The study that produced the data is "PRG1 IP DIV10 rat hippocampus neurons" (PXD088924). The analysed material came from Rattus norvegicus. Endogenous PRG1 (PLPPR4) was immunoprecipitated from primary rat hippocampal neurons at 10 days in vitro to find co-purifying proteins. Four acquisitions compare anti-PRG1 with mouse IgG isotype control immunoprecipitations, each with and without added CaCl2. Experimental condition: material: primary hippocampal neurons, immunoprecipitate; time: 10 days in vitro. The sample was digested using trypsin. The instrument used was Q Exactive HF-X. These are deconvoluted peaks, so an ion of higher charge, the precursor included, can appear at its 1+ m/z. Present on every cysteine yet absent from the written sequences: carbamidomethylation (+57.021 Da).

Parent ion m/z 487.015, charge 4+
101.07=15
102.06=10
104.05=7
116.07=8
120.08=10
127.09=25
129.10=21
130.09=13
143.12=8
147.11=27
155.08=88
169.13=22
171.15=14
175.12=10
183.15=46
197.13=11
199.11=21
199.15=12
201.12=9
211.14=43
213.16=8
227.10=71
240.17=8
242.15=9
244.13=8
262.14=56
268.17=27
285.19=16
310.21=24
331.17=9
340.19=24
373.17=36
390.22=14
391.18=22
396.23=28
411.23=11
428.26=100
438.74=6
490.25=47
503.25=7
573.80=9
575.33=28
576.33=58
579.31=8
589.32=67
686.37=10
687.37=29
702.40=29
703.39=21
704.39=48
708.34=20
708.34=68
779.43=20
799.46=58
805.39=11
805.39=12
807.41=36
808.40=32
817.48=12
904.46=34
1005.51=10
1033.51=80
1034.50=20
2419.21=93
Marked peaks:
* 147.11 = y1+ +K
* 262.14 = y2+ +D
* 391.18 = y3+ +E
* 490.25 = y4+ +V
* 589.32 = y5+ +V
* 702.40 = y6+ +L
* 799.46 = y7+ +P
* 579.31 = b5+
* 708.34 = b6+ +E
* 807.41 = b7+ +V
* 904.46 = b8+ +P
* 1033.51 = b9+ +E
* 573.80 = b10++ +L
* 129.10 = y1-H2O+
* 130.09 = y1-NH3+
* 244.13 = y2-H2O+
* 373.17 = y3-H2O+
* 1005.51 = a9+
* 310.21 = int. PLV
* 340.19 = int. PEL
* 102.06 = E immonium
Candidate: GHRVEEVPELPLVVEDK (confidence 0.99)
Modifications: none | Monoisotopic mass: 1944.0316 Da | Matched intensity: 39% | Cleavages seen: 12 of 16 | Source protein: Large ribosomal subunit protein uL4 (Rpl4-ps1, A0A8I6ASF5) | Residues: 141-157 | Neutral mass: 1944.031 Da